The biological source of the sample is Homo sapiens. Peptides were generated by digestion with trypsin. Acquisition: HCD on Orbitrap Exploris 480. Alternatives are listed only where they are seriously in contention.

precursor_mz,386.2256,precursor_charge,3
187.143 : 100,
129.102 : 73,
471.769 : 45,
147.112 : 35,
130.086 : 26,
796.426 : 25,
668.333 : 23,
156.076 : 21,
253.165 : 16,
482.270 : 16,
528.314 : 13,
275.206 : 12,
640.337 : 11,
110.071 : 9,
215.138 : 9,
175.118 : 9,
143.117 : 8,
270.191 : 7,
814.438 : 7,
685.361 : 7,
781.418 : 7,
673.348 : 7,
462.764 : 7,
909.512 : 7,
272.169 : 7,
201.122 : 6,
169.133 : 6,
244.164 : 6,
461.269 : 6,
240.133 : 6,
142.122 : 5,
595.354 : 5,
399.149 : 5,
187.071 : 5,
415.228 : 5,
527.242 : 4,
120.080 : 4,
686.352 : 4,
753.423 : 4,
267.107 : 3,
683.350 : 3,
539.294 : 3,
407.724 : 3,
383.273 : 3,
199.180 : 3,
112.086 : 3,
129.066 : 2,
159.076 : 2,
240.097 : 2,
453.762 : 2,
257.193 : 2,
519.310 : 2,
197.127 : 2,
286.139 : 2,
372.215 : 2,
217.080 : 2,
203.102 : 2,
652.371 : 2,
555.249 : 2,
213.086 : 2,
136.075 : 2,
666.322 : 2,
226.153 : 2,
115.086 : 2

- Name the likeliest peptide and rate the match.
  TLIRPDGEKK (secure)

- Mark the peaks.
  immonium R-NH3	112.086
y1-H2O	129.102
y1-NH3	130.086
y1	147.112
internal-GE-CO	159.076
internal-GE	187.071
a2	187.143
b2-H2O	197.127
internal-PD	213.086
b2	215.138
internal-IR	270.191
y2	275.206
internal-LIR	383.273
internal-PDGE	399.149
y7 2+	415.228
y4	461.269
y8-H2O 2+	462.764
y8 2+	471.769
internal-IRPD	482.270
y9-H2O 2+	519.310
internal-PDGEK	527.242
y9 2+	528.314
y6	673.348
b7	753.423

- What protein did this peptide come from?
  Large ribosomal subunit protein uL23 (RPL23A, P62750), residues 126 to 135.

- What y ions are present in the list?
  y1, y2, y4, y6, y7, y8 and y9.